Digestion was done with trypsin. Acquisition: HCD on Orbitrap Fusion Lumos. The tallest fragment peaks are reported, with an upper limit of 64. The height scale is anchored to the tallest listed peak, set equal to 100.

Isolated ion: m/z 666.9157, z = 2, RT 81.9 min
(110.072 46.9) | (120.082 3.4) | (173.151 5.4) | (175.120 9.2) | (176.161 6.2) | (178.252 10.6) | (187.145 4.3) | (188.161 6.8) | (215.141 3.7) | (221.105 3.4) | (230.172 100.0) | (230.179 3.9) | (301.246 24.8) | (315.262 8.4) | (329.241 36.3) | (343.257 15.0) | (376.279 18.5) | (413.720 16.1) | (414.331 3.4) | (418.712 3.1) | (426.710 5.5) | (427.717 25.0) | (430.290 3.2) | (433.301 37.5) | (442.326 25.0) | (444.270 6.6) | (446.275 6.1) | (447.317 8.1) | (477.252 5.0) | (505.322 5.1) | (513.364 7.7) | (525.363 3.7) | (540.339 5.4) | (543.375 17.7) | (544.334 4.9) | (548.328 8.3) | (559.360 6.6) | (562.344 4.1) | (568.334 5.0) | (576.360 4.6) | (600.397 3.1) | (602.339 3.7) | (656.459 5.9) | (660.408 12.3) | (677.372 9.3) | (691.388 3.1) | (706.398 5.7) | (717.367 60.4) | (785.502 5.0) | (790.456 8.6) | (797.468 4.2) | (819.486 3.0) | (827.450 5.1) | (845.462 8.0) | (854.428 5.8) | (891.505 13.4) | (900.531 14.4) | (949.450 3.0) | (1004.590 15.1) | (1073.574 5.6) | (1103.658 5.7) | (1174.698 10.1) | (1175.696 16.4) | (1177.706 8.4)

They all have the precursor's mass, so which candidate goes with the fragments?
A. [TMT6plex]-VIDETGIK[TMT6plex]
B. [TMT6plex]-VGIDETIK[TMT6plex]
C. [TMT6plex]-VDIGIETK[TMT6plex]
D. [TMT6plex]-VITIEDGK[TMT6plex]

D

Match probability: 0.99
Peak annotations: tag ion (230.172) | a1 (301.246) | b1 (329.241) | y1 (376.279) | a2 (414.331) | y2 (433.301) | b2 (442.326) | b3-H2O (525.363) | b3 (543.375) | y3 (548.328) | b4 (656.459) | y4 (677.372) | b5 (785.502) | y5 (790.456) | y6 (891.505) | b6 (900.531) | y7 (1004.590)